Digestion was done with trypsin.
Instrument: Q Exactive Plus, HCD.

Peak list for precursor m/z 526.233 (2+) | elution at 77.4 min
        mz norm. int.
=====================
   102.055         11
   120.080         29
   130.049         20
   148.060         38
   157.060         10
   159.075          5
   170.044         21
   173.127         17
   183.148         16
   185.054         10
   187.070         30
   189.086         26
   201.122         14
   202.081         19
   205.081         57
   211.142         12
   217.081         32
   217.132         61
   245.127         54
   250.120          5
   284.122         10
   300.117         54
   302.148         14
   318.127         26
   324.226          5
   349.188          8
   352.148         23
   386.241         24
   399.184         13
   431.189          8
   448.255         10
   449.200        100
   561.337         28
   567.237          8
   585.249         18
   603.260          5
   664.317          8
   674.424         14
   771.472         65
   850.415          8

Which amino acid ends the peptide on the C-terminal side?
E, that is, glutamate.

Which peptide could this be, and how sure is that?
#1 SETVGEPFGE: 0.99

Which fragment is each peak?
102.06 is immonium E | 120.08 is immonium F | 130.05 is y1-H2O+ | 148.06 is y1+ | 173.13 is int(TV-CO) | 187.07 is y2-H2O+ | 189.09 is a2+ | 201.12 is int(TV) | 205.08 is y2+ | 217.08 is b2+ | 217.13 is int(PF-CO) | 245.13 is int(PF) | 284.12 is int(GEP) | 300.12 is b3-H2O+ | 302.15 is int(PFG) | 318.13 is b3+ | 352.15 is y3+ | 399.18 is b4-H2O+ | 431.19 is y4-H2O+ | 449.20 is y4+ | 585.25 is b6-H2O+ | 603.26 is b6+

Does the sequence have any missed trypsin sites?
It has none.

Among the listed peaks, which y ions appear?
y1, y2, y3 and y4.

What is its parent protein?
MinD-related protein (VC_2067, Q9KQD3), residues 304 to 313.

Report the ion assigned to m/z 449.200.
The ion at m/z 449.200 is y4+, corresponding to the last 4 residues (PFGE), charge 1+.